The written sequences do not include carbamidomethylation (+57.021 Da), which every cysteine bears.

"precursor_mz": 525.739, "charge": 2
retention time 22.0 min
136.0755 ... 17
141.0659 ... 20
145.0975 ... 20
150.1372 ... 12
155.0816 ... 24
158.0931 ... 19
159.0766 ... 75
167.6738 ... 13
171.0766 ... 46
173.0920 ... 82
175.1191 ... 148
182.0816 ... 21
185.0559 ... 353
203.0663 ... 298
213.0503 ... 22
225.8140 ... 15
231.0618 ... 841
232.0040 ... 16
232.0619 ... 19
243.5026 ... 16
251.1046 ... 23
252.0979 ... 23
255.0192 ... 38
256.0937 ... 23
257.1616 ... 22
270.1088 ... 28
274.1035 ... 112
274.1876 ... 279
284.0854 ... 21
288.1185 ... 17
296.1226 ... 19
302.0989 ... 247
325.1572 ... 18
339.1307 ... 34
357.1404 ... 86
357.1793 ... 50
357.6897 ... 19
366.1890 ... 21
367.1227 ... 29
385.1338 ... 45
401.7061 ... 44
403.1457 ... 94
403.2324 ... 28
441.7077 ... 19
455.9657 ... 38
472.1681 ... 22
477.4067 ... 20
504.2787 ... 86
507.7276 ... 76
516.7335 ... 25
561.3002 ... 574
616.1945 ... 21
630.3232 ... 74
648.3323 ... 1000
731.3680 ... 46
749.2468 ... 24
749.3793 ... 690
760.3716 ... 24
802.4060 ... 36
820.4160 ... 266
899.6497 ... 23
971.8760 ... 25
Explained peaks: 175.1191 [y_1], 274.1876 [y_2], 403.2324 [y_3], 504.2787 [y_4], 561.3002 [y_5], 648.3323 [y_6], 749.3793 [y_7], 820.4160 [y_8], 231.0618 [b_2], 302.0989 [b_3], 403.1457 [b_4], 158.0931 [y_1-NH3], 257.1616 [y_2-NH3], 630.3232 [y_6-H2O], 731.3680 [y_7-H2O], 366.1890 [y_7-H2O^2], 802.4060 [y_8-H2O], 401.7061 [y_8-H2O^2], 213.0503 [b_2-H2O], 284.0854 [b_3-H2O], 385.1338 [b_4-H2O], 472.1681 [b_5-H2O], 203.0663 [a_2], 274.1035 [a_3], 516.7335 [precursor-H2O^2], 141.0659 [internal GT-H2O], 145.0975 [internal AT-CO], 155.0816 [internal AT-H2O], 159.0766 [internal GT], 173.0920 [internal AT], 270.1088 [internal DAT-H2O], 288.1185 [internal DAT]
Ranking:
1) DDATSGTEVR, probability 0.99
Mods: none | Formula: C40H67N13O20 | Taxon: Homo sapiens | Stretches of unproven order: none

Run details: The sample was sourced from Homo sapiens. The peptide ions were fragmented by HCD.